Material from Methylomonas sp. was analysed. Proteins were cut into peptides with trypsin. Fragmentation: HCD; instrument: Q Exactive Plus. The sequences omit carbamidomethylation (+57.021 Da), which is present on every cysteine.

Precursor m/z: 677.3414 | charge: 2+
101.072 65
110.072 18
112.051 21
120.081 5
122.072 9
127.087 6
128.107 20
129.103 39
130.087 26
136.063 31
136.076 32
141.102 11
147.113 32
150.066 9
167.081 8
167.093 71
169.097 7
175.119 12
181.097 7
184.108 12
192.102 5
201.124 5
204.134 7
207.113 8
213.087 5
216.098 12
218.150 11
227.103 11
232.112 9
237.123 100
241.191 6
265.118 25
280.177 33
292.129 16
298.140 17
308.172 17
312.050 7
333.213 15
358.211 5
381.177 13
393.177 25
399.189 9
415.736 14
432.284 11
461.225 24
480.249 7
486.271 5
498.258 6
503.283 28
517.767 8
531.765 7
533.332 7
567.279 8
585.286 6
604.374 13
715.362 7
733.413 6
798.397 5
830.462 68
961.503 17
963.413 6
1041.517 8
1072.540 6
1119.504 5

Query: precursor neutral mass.
1352.668 Da [(m/z − 1.00728) × 2].

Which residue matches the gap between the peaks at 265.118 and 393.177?
The gap equals 128.059 and corresponds to glutamine (Q), which has a residue mass of 128.059.

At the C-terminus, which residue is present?
K, that is, lysine.

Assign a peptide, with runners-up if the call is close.
TYQMPEATVSVK
Probability: 99%
Alternative assignments: nothing close

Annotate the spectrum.
- 101.07: imm(Q)
- 129.10: y1-H2O
- 130.09: y1-NH3
- 136.08: imm(Y)
- 147.11: y1
- 237.12: a2
- 265.12: b2
- 298.14: internal PEA
- 333.21: y3
- 393.18: b3
- 399.19: internal PEAT
- 415.74: y8²⁺
- 432.28: y4
- 498.26: internal PEATV
- 533.33: y5
- 585.29: internal PEATVS
- 604.37: y6
- 733.41: y7
- 830.46: y8
- 961.50: y9
- 1072.54: y10-NH3

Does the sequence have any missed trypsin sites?
Missed cleavages: none.

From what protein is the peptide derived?
Methane/ammonia monooxygenase subunit B (EDE11_1273, A0ABY2CHK8, Methylomonas methanica), residues 274 to 285 (not unique: other genes encoding it, 3).